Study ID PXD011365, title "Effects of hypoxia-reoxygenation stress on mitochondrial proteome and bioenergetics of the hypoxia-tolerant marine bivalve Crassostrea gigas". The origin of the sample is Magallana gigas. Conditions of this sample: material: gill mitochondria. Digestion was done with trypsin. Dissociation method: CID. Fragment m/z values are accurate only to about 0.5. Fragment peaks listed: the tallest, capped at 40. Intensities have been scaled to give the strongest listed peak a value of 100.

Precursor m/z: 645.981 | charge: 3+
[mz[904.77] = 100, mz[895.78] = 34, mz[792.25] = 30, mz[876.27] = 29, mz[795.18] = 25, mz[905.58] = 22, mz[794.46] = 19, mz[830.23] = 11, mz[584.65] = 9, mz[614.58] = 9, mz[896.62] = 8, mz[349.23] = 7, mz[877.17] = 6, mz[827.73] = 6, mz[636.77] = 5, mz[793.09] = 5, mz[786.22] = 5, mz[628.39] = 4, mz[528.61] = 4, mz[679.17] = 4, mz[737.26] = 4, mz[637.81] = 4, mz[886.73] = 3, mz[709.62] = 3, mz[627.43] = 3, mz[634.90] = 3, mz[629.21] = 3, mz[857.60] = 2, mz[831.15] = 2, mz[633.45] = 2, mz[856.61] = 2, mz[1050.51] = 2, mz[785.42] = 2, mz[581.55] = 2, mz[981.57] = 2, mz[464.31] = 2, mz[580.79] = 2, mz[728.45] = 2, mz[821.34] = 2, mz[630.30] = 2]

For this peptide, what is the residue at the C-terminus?
Lysine (K).

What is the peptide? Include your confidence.
- KGPAPEEFVMTREDAMK (99%)

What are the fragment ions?
mz,ion
349.23,y3+
464.31,y4+
584.65,y15+++
614.58,y10++
792.25,y13++
794.46,b14++
827.73,y14++
830.23,b15++
856.61,b8+
876.27,y15++
895.78,b16++
904.77,y16++
981.57,y8+

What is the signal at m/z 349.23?
m/z 349.23 is y3+: the last 3 residues (AMK), charge 1+.